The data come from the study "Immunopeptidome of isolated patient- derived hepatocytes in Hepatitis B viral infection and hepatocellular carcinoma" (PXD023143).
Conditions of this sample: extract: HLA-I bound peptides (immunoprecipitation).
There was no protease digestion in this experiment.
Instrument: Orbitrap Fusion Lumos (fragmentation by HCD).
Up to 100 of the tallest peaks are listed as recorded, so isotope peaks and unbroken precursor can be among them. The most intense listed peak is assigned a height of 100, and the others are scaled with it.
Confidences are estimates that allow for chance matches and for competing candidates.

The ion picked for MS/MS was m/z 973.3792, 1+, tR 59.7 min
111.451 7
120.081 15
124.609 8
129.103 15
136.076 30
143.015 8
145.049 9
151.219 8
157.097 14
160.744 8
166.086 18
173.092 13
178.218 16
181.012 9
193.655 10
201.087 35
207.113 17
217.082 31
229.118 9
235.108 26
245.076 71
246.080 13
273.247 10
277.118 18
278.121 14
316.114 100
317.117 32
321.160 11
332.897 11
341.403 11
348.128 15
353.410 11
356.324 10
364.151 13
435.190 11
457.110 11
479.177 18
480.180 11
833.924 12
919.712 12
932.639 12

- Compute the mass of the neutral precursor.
  The calculation (m/z − 1.00728) × 1 returns 972.372 Da.

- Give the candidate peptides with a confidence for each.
  DEAYAEEF
Estimated confidence: good

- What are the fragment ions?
  120.081 imm. F, 136.076 imm. Y, 166.086 y1, 173.092 internal-EA-CO, 201.087 internal-EA, 207.113 internal-AY-CO, 217.082 a2, 235.108 internal-AY, 245.076 b2, 246.080 b2 iso1, 277.118 y2-H2O, 316.114 b3, 317.117 b3 iso1, 364.151 internal-EAY, 435.190 internal-EAYA, 479.177 b4, 480.180 b4 iso1